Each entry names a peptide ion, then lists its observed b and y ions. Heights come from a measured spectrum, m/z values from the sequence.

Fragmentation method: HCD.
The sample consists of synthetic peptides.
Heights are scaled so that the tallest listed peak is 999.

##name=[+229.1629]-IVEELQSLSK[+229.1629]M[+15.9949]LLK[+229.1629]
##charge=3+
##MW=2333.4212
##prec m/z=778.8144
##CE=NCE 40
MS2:
1) 343.254  999 (b1)
2) 376.276  749 (y1)
3) 442.323  490 (b2)
4) 489.360  410 (y2)
5) 553.872  20 (y5(2+))
6) 571.365  490 (b3)
7) 597.388  40 (y6(2+))
8) 602.444  330 (y3)
9) 697.446  20 (y8(2+))
10) 700.408  839 (b4)
11) 749.479  40 (y4)
12) 761.476  20 (y9(2+))
13) 793.482  280 (b10(2+))
14) 813.492  509 (b5)
15) 818.018  20 (y10(2+))
16) 867.000  30 (b11(2+))
17) 882.539  50 (y11(2+))
18) 941.551  410 (b6)
19) 947.060  30 (y12(2+))
20) 980.084  50 (b13(2+))
21) 996.594  40 (y13(2+))
22) 1028.583  280 (b7)
23) 1141.667  120 (b8)
24) 1228.699  150 (b9)
25) 1959.160  60 (b13)

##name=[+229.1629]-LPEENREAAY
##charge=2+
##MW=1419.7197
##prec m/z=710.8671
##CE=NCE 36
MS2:
1) 182.081  60 (y1)
2) 253.118  30 (y2)
3) 343.254  400 (b1)
4) 440.307  10 (b2)
5) 484.772  60 (b6(2+))
6) 539.744  10 (y9(2+))
7) 549.293  50 (b7(2+))
8) 569.350  100 (b3)
9) 584.812  40 (b8(2+))
10) 620.330  60 (b9(2+))
11) 698.392  120 (b4)
12) 723.342  160 (y6)
13) 812.435  50 (b5)
14) 852.385  110 (y7)
15) 981.427  50 (y8)
16) 1078.480  999 (y9)

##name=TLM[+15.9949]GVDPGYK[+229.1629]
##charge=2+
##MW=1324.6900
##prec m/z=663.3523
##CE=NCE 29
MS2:
1) 215.139  20 (b2)
2) 362.174  50 (b3)
3) 376.276  160 (y1)
4) 454.258  20 (y6(2+))
5) 518.264  80 (b5)
6) 556.286  200 (y8(2+))
7) 596.361  30 (y3)
8) 633.291  90 (b6)
9) 693.413  999 (y4)
10) 808.440  509 (y5)
11) 907.509  30 (y6)
12) 964.530  190 (y7)
13) 1111.566  30 (y8)

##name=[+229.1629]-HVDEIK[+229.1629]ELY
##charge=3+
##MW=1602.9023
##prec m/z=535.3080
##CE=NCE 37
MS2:
1) 182.081  220 (y1)
2) 184.118  60 (b1(2+))
3) 233.652  40 (b2(2+))
4) 291.166  919 (b3(2+))
5) 295.165  70 (y2)
6) 355.687  669 (b4(2+))
7) 367.229  799 (b1)
8) 412.229  70 (b5(2+))
9) 466.298  250 (b2)
10) 581.324  589 (b3)
11) 590.858  749 (b6(2+))
12) 655.379  829 (b7(2+))
13) 710.367  999 (b4)
14) 711.922  50 (b8(2+))
15) 781.466  230 (y4)
16) 823.451  70 (b5)
17) 894.550  40 (y5)
18) 1023.592  60 (y6)
19) 1138.619  10 (y7)

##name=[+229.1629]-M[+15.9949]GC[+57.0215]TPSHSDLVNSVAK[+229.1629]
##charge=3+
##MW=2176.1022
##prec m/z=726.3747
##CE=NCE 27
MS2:
1) 376.276  375 (y1)
2) 447.313  624 (y2)
3) 508.728  250 (b7(2+))
4) 546.381  312 (y3)
5) 552.244  212 (b8(2+))
6) 609.758  912 (b9(2+))
7) 633.413  412 (y4)
8) 649.867  125 (y10(2+))
9) 666.300  961 (b10(2+))
10) 695.305  87 (b4)
11) 715.834  687 (b11(2+))
12) 741.909  100 (y12(2+))
13) 747.456  999 (y5)
14) 772.855  437 (b12(2+))
15) 816.371  175 (b13(2+))
16) 846.525  325 (y6)
17) 879.390  100 (b6)
18) 901.424  125 (b15(2+))
19) 1074.636  100 (y8)
20) 1161.668  100 (y9)